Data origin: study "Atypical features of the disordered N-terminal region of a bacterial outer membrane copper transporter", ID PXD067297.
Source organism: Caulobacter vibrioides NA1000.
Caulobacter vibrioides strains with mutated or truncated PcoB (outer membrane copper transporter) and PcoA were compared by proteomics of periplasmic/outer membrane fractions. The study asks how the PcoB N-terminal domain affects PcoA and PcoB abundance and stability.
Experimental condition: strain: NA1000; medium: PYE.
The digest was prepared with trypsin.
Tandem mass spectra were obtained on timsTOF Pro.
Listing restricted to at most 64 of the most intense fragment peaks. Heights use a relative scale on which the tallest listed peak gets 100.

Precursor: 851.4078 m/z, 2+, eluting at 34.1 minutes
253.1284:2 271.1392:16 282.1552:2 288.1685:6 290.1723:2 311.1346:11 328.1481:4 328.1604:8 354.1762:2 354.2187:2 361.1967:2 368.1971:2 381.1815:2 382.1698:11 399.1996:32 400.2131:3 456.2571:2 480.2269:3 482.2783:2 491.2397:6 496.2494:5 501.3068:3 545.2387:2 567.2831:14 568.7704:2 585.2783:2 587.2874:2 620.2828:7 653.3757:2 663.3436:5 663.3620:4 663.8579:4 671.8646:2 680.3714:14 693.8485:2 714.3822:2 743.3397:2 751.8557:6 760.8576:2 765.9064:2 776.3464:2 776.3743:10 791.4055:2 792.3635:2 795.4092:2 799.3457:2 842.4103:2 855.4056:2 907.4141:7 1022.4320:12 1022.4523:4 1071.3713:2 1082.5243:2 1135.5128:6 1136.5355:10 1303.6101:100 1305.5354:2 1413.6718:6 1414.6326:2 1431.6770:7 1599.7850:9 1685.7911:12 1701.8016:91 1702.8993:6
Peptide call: AGAAQPAIDMGVEMNAR - 99%
Calculated monoisotopic mass: 1700.7974 Da
Precursor error: +2.1 ppm
Bonds covered: 10 of 16
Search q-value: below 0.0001
From protein: Protein-export protein SecB (secB, B8GW20)
Taxon: Caulobacter vibrioides
Neutral mass: 1700.801 Da
Order not fixed by the main ion series: A1-A3, G11-V12, M14-R17
Marked peaks: 491.2397 (y4), 620.2828 (y5), 776.3743 (y7), 907.4141 (y8), 1022.4320 (y9), 1135.5128 (y10), 1303.6101 (y12), 1431.6770 (y13), 751.8557 (y14++), 271.1392 (b4), 399.1996 (b5), 496.2494 (b6), 567.2831 (b7), 680.3714 (b8), 795.4092 (b9), 1082.5243 (b12), 1413.6718 (y13-H2O), 1414.6326 (y13-NH3), 743.3397 (y14-NH3++), 253.1284 (b4-H2O), 381.1815 (b5-H2O), 382.1698 (b5-NH3), 663.3436 (b8-NH3), 842.4103 (precursor-H2O++), 1701.8016 (precursor), 328.1604 (int GAAQ)